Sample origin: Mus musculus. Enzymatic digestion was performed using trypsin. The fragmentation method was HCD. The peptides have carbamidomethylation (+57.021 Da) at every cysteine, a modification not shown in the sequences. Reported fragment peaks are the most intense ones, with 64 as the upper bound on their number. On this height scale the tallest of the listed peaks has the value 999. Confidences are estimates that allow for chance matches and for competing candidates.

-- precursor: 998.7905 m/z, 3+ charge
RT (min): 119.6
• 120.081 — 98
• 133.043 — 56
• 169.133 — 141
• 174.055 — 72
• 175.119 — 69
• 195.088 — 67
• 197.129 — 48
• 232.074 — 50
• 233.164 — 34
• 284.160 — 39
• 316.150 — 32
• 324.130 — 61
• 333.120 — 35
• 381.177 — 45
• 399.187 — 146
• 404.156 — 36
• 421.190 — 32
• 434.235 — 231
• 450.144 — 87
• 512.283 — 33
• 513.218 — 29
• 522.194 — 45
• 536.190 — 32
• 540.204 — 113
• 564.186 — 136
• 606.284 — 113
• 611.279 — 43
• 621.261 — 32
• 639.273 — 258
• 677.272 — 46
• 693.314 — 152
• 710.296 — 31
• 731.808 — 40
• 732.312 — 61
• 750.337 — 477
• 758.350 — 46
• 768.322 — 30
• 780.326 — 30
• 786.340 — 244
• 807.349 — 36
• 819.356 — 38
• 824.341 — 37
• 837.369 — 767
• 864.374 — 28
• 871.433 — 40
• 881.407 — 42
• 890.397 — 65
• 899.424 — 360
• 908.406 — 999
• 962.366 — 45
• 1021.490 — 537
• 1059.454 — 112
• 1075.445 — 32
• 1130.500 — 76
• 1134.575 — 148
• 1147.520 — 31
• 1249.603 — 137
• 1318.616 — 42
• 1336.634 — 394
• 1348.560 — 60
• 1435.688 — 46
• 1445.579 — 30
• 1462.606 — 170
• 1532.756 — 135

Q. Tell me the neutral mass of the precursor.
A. From (m/z − 1.00728) × 3 we get 2993.350 Da.

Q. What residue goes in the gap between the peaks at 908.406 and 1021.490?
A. Here the gap is 113.084, a match for leucine or isoleucine (L/I) with its residue mass of 113.084.

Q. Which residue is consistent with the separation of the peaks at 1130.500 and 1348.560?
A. The gap equals 218.060 and corresponds to tryptophan (W) with dioxidation, which has a residue mass of 218.069.

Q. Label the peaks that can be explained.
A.
mz,ion
175.119,y1
434.235,y4
606.284,y6
693.314,y7
750.337,y8
837.369,y9
908.406,y10
1021.490,y11
1134.575,y12
1249.603,y13
1336.634,y14
1532.756,y16
195.088,b2
324.130,b3
540.204,b5
639.273,b6
786.340,b7
899.424,b8
1059.454,b9
1130.500,b10
1348.560,b11
1462.606,b12
731.808,b12++
780.326,b13++
819.356,y9-H2O
890.397,y10-H2O
1318.616,y14-H2O
522.194,b5-H2O
621.261,b6-H2O
881.407,b8-H2O
1445.579,b12-NH3
864.374,b15-H2O++
611.279,a6
758.350,a7
871.433,a8
169.133,int(PV-CO)
197.129,int(PV)
232.074,int(CA)
284.160,int(PVS)
316.150,int(SEV)
333.120,int(W[Dioxidation]N)
399.187,int(PVSD)
404.156,int(AW[Dioxidation]N)
421.190,int(FIC)
450.144,int(CAW[Dioxidation])
564.186,int(CAW[Dioxidation]N)
120.081,Imm-F
133.043,Imm-C(cam)
732.312,b12++ isotope

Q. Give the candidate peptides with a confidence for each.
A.
1. GHESEVFICAW[Dioxidation]NPVSDLLASGSGDSTAR (prob. 0.90)